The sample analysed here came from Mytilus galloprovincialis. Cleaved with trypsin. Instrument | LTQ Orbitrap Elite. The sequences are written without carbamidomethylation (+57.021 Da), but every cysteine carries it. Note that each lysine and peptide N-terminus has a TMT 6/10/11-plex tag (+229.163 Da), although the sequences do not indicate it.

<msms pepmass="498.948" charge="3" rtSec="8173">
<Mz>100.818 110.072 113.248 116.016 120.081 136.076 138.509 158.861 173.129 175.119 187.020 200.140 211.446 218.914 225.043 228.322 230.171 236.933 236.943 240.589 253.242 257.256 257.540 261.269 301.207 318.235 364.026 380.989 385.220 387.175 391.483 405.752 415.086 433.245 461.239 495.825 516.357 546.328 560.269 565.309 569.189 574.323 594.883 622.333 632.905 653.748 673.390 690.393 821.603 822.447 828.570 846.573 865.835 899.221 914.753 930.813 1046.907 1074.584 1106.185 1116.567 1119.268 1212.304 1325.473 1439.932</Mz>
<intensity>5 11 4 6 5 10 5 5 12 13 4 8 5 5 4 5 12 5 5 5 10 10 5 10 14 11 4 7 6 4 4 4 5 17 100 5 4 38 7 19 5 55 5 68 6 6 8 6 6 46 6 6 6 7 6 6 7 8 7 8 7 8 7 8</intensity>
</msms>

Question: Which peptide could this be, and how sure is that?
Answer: ACLVSLGYNIR
Match probability: 0.99

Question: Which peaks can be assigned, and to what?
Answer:
- 175.119: y1+
- 565.309: y4+
- 622.333: y5+
- 822.447: y7+
- 301.207: b1+
- 461.239: b2+
- 574.323: b3+
- 673.390: b4+
- 385.220: y3-NH3+
- 433.245: a2+
- 546.328: a3+
- 136.076: immonium Y
- 230.171: tag ion

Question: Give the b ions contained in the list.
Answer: b1, b2, b3 and b4.